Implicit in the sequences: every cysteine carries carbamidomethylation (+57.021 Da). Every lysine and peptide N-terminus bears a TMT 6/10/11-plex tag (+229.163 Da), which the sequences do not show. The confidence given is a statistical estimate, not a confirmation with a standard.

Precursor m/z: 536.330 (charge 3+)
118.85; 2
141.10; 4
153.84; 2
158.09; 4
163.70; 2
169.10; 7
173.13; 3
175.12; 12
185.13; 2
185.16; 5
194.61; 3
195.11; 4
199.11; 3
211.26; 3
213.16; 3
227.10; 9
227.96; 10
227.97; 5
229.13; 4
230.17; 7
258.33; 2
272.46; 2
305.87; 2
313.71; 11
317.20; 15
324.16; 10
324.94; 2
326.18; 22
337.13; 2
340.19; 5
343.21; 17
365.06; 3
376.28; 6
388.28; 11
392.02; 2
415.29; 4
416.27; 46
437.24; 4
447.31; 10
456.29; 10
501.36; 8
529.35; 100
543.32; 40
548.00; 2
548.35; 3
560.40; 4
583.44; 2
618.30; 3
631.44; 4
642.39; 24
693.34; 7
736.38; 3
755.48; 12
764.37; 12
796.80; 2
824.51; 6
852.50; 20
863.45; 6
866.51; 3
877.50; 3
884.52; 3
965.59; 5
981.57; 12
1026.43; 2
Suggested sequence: SVLPPELVSLPAR
Probability correct: 0.99
Modified residues: only the fixed ones | Bond coverage: 11 of 12 | Organism: Drosophila melanogaster | Neutral mass: 1605.968 Da
Ion assignments: PA-CO internal at 141.10, y1-NH3 at 158.09, PA internal at 169.10, y1 at 175.12, VL-CO internal at 185.16, PP internal at 195.11, PE-CO internal at 199.11, VL internal at 213.16, PE internal at 227.10, y2-NH3 at 229.13, tag ion at 230.17, b1 at 317.20, PPE internal at 324.16, y3-NH3 at 326.18, PEL internal at 340.19, y3 at 343.21, a2 at 388.28, b2 at 416.27, LPPE internal at 437.24, y4 at 456.29, a3 at 501.36, b3 at 529.35, y5 at 543.32, y6 at 642.39, y7 at 755.48, a6 at 824.51, b6 at 852.50, y8-H2O at 866.51, y8 at 884.52, b7 at 965.59, y9 at 981.57

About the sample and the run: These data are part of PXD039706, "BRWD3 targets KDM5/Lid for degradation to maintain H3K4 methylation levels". Source organism: Drosophila melanogaster. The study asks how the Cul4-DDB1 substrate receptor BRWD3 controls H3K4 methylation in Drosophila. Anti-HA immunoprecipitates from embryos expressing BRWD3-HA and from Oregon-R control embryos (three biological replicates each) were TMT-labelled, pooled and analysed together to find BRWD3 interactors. Conditions of this sample: material: embryos; time: 18-24 h after egg laying; extract: anti-HA immunoprecipitation; mixed conditions: BRWD3-HA IP and Oregon-R control IP, 3 replicates each. Enzymatic digestion was performed using trypsin. Data were collected with HCD fragmentation on Orbitrap Fusion.